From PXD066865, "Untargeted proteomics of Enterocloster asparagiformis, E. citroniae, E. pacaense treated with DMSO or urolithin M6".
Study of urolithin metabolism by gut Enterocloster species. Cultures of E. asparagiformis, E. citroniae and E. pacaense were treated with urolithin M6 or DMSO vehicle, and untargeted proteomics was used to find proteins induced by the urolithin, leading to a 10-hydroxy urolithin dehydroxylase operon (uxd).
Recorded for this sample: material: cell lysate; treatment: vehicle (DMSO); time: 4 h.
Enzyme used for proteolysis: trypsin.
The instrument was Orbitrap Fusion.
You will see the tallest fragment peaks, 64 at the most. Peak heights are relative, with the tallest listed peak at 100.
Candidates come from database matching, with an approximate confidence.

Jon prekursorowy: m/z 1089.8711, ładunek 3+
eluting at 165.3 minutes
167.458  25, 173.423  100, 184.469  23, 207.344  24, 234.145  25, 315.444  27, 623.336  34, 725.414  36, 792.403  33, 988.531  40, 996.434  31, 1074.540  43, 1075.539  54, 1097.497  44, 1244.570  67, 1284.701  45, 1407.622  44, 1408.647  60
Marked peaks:
y2: 234.145
y5: 623.336
b15-NH3^2+: 792.403
y8: 996.434
b10: 1074.540
b10 13C: 1075.539
y9: 1097.497
y10: 1244.570
b12: 1284.701
y11: 1407.622
Proposed peptides:
* SDFPAKEVLSPITQSLFYFTEDEFIESK | 0.90
Calculated monoisotopic mass: 3266.5911 Da
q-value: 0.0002
Protein match: Anaerobic sulfite reductase subunit AsrA (asrA, A0ABV1DC28)
Residues: 58-85
Protein's organism: Enterocloster hominis
Measured neutral mass: 3266.591 Da
Order taken from the database: S1-S10, P11-I12, T13-F17, E21-E23, F24-E26, S27-K28